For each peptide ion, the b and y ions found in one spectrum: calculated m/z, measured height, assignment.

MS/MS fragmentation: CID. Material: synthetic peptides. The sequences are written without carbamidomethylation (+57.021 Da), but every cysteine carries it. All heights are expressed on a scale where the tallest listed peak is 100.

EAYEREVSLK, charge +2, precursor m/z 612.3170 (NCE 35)
201.09 3 "b2"
260.20 15 "y2"
347.23 36 "y3"
364.15 2 "b3"
366.22 9 "y6++"
430.75 4 "y7++"
446.30 40 "y4"
482.72 2 "b8++"
493.19 3 "b4"
512.28 37 "y8++"
539.26 4 "b9++"
547.80 95 "y9++"
575.34 8 "y5"
649.29 9 "b5"
731.44 27 "y6"
778.34 44 "b6"
860.48 22 "y7"
877.41 52 "b7"
964.44 47 "b8"
1023.55 15 "y8"
1077.52 100 "b9"
1094.58 3 "y9"

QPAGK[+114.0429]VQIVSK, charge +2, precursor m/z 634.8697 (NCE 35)
226.12 4 "b2"
234.14 73 "y2"
297.16 4 "b3"
333.21 71 "y3"
337.22 7 "y6++"
348.20 1 "b6++"
354.18 2 "b4"
412.22 1 "b7++"
446.30 42 "y4"
458.28 16 "y7++"
468.77 3 "b8++"
486.80 64 "y8++"
518.30 2 "b9++"
522.31 100 "y9++"
561.82 18 "b10++"
570.84 18 "y10++"
574.36 87 "y5"
596.32 2 "b5"
673.42 100 "y6"
695.38 6 "b6"
823.44 2 "b7"
915.56 8 "y7"
972.58 11 "y8"
1035.59 14 "b9"
1043.62 16 "y9"
1122.63 4 "b10"
1140.67 5 "y10"

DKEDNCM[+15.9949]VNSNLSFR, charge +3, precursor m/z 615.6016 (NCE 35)
175.12 2 "y1"
244.13 8 "b2"
244.60 2 "b4++"
301.62 2 "b5++"
318.68 3 "y5++"
322.19 23 "y2"
362.19 5 "y6++"
373.17 6 "b3"
381.64 6 "b6++"
409.22 100 "y3"
419.21 15 "y7++"
455.16 31 "b7++"
468.75 13 "y8++"
488.20 15 "b4"
504.69 55 "b8++"
522.30 55 "y4"
542.27 15 "y9++"
561.71 85 "b9++"
602.24 31 "b5"
605.23 66 "b10++"
622.28 6 "y10++"
636.35 55 "y5"
662.25 31 "b11++"
679.30 19 "y11++"
718.79 87 "b12++"
723.38 82 "y6"
736.82 16 "y12++"
762.27 27 "b6"
801.34 29 "y13++"
835.84 8 "b14++"
837.42 97 "y7"
865.39 6 "y14++"
909.31 42 "b7"
936.49 21 "y8"
1008.38 23 "b8"
1083.53 5 "y9"
1122.42 8 "b9"
1209.45 2 "b10"

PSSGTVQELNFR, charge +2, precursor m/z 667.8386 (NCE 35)
272.12 5 "b3"
322.19 12 "y2"
329.15 8 "b4"
403.71 5 "y6++"
430.19 11 "b5"
436.23 37 "y3"
453.25 9 "y7++"
503.77 16 "y8++"
529.26 25 "b6"
532.28 10 "y9++"
549.31 42 "y4"
575.80 19 "y10++"
619.31 34 "y11++"
657.32 8 "b7"
678.36 40 "y5"
786.36 12 "b8"
806.42 100 "y6"
899.45 11 "b9"
905.48 53 "y7"
1006.53 15 "y8"
1013.49 7 "b10"
1063.55 18 "y9"
1150.59 41 "y10"
1160.56 9 "b11"
1237.62 12 "y11"

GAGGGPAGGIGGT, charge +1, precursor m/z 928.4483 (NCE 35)
300.13 1 "b5"
397.18 2 "b6"
461.24 6 "y6"
468.22 8 "b7"
525.24 13 "b8"
532.27 2 "y7"
582.26 11 "b9"
629.33 51 "y8"
686.35 30 "y9"
695.35 99 "b10"
743.37 22 "y10"
752.37 37 "b11"
800.39 100 "y11"
809.39 73 "b12"
871.43 3 "y12"

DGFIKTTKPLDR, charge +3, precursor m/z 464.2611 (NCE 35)
173.06 3 "b2"
175.12 11 "y1"
250.65 52 "y4++"
290.15 6 "y2"
314.69 4 "y5++"
320.12 18 "b3"
331.68 4 "b6++"
365.22 1 "y6++"
382.20 1 "b7++"
403.23 18 "y3"
415.74 7 "y7++"
433.21 4 "b4"
446.25 30 "b8++"
479.79 41 "y8++"
494.78 3 "b9++"
500.28 100 "y4"
536.33 32 "y9++"
551.32 4 "b10++"
561.30 3 "b5"
609.86 66 "y10++"
628.38 3 "y5"
638.37 7 "y11++"
662.35 3 "b6"
729.43 3 "y6"
763.40 8 "b7"
830.47 4 "y7"
891.49 8 "b8"

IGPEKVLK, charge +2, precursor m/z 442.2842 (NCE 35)
147.11 5 "y1"
171.11 6 "b2"
260.20 3 "y2"
357.23 100 "y6++"
359.27 2 "y3"
385.74 53 "y7++"
397.21 2 "b4"
487.36 4 "y4"
525.30 2 "b5"
616.40 2 "y5"
624.37 5 "b6"
713.46 19 "y6"
737.46 14 "b7"
770.48 16 "y7"

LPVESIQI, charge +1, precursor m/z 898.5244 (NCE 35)
260.16 1 "y2"
310.21 3 "b3"
439.26 25 "b4"
526.29 31 "b5"
589.32 7 "y5"
639.37 69 "b6"
688.39 2 "y6"
767.43 100 "b7"
785.44 13 "y7"

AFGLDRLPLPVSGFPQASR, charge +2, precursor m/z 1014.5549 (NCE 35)
558.30 4 "y5"
660.35 11 "b6"
705.37 1 "y6"
762.94 100 "y14++"
773.43 4 "b7"
820.45 2 "y15++"
848.46 1 "b16++"
849.42 5 "y8"
870.48 2 "b8"
876.99 2 "y16++"
883.98 1 "b17++"
905.50 7 "y17++"
948.49 2 "y9"
979.04 4 "y18++"
983.57 15 "b9"
1045.54 17 "y10"
1080.62 1 "b10"
1158.63 2 "y11"
1179.69 5 "b11"
1255.68 32 "y12"
1266.72 3 "b12"
1323.74 3 "b13"
1368.76 13 "y13"
1470.81 11 "b14"
1695.92 1 "b16"
1853.99 3 "b18"

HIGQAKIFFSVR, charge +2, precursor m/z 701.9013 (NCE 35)
251.15 27 "b2"
308.17 2 "b3"
361.22 5 "y3"
436.23 8 "b4"
484.29 1 "y8++"
507.27 10 "b5"
508.29 8 "y4"
548.32 2 "y9++"
576.83 26 "y10++"
633.37 52 "y11++"
635.36 10 "b6"
655.36 22 "y5"
748.45 4 "b7"
768.44 19 "y6"
895.51 5 "b8"
896.54 19 "y7"
967.57 17 "y8"
1042.58 4 "b9"
1095.63 8 "y9"
1129.62 2 "b10"
1152.65 100 "y10"
1228.68 5 "b11"
1265.74 5 "y11"

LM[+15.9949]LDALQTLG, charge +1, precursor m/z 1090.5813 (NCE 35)
489.24 2 "b4"
531.31 1 "y5"
560.27 5 "b5"
602.35 2 "y6"
673.36 16 "b6"
801.42 23 "b7"
830.46 2 "y8"
902.47 32 "b8"
1015.55 100 "b9"